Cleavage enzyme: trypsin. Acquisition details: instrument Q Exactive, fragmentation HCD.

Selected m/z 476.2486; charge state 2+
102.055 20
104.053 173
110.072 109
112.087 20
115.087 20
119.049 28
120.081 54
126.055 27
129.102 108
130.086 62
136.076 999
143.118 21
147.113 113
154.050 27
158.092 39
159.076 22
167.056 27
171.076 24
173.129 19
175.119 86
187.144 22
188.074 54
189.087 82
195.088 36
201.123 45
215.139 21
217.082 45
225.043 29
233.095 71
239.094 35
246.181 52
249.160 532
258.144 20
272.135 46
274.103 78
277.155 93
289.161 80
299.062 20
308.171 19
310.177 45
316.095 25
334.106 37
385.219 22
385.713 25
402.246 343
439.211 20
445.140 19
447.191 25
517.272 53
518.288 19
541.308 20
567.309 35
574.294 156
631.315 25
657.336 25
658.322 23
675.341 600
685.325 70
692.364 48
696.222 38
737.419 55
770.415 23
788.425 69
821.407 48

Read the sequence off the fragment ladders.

The precursor ion at m/z 476.2486 carries charge 2+, so its neutral mass is 950.483 Da.

y series, C-terminal end first, starting from the mass of water plus a proton (19.018):
y1 175.119: +156.101 = R
y? 289.161: +114.042 = tentatively N, or G + G
y? 402.246: +113.085 = L/I
y? 517.272: +115.026 = D
y? 574.294: +57.022 = G
y? 675.341: +101.047 = T
y? 788.425: +113.084 = L/I
MH+ minus the last y ion: 163.06 = Y

These singly charged ions give only part of the sequence: YLTGDL[gap 114.042]R. I and L are not distinguished.

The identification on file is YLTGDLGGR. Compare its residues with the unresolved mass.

114.042: GG, 114.043 by calculation
Whole peptide: calculated 950.482 Da, measured 950.483.

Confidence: high, 99%
Assigned peaks: 175.12 -> y1, 289.16 -> y3, 402.25 -> y4, 517.27 -> y5, 574.29 -> y6, 675.34 -> y7, 788.43 -> y8, 277.16 -> b2, 158.09 -> y1-NH3, 272.14 -> y3-NH3, 385.22 -> y4-NH3, 657.34 -> y7-H2O, 770.42 -> y8-H2O, 385.71 -> y8-H2O 2+, 249.16 -> a2, 159.08 -> int TG, 187.14 -> int LT-CO, 215.14 -> int LT, 274.10 -> int TGD, 112.09 -> imm R-NH3, 136.08 -> imm Y